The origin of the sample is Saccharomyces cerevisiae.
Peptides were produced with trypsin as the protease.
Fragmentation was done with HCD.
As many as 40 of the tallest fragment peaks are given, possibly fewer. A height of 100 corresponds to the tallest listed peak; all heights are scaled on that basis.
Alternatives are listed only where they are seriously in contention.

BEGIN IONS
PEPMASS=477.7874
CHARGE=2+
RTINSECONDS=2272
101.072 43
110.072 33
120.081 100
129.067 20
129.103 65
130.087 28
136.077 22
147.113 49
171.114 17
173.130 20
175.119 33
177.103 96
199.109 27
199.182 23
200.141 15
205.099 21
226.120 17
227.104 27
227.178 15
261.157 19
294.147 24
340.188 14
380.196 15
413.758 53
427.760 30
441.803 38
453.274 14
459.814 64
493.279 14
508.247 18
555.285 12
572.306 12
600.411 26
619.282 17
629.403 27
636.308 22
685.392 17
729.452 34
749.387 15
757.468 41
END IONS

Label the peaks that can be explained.
147.113 (y1 +K), 261.157 (y2 +N), 600.411 (y5 +LLL), 729.452 (y6 +E), 413.758 (y7++ +P), 129.067 (b2 +GA), 226.120 (b3 +P), 129.103 (y1-H2O), 130.087 (y1-NH3), 101.072 (a2), 340.188 (internal PEL), 453.274 (internal PELL)

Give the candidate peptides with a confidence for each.
GAPELLLNK
Chance of being right: 0.99
Other candidates: none found

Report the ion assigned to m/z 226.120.
It is b3 at m/z 226.120: the first 3 residues (GAP), charge 1+.

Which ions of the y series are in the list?
y1, y2, y5, y6 and y7.

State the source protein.
Uncharacterized protein YDL183C (YDL183C, P48569), residues 277 to 285.

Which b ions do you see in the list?
b2 and b3.